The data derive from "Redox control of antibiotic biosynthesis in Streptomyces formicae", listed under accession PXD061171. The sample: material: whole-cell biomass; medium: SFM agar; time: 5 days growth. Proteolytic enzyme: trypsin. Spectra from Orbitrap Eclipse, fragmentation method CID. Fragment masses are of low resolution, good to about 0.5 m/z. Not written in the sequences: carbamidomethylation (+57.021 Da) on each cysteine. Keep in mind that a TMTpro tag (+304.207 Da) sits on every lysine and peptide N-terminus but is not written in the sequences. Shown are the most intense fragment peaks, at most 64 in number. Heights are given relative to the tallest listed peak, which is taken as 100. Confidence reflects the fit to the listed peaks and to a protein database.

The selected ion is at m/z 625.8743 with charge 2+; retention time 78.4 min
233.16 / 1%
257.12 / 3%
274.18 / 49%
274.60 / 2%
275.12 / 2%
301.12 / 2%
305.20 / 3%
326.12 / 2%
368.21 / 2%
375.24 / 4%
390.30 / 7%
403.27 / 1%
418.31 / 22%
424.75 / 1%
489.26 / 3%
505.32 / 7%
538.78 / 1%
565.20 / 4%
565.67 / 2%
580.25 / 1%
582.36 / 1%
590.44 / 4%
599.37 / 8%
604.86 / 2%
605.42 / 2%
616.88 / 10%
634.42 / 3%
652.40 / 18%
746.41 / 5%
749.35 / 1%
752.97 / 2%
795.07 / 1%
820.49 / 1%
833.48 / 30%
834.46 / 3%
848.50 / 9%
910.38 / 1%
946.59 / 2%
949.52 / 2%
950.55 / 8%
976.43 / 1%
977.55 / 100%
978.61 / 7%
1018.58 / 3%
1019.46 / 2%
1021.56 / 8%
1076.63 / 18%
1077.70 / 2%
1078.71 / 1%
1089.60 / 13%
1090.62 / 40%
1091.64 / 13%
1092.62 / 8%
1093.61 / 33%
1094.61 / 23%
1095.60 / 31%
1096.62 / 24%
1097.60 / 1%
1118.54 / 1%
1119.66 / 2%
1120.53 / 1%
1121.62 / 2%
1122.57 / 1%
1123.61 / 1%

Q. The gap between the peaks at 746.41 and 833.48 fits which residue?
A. The gap amounts to 87.07; the matching residue is serine (S) at residue mass 87.03.

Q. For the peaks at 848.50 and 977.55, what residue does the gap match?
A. Gap: 129.05 | Match: glutamate (E) | Residue mass: 129.04

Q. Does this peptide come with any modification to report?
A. No modification to report.

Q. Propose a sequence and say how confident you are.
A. ISFPVEVR, probability 99%

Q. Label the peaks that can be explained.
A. 977.55 b6+; 274.18 y2+; 833.48 y7+; 418.31 b1+; 652.40 b3+; 1076.63 b7+; 616.88 prec-H2O++; 848.50 b5+; 599.37 y5+; 978.61 b6+ isotope; 505.32 b2+; 390.30 a1+; 746.41 y6+; 634.42 b3-H2O+; 834.46 y7+ isotope; 257.12 y2-NH3+; 949.52 a6+; 1077.70 b7+ isotope; 403.27 y3+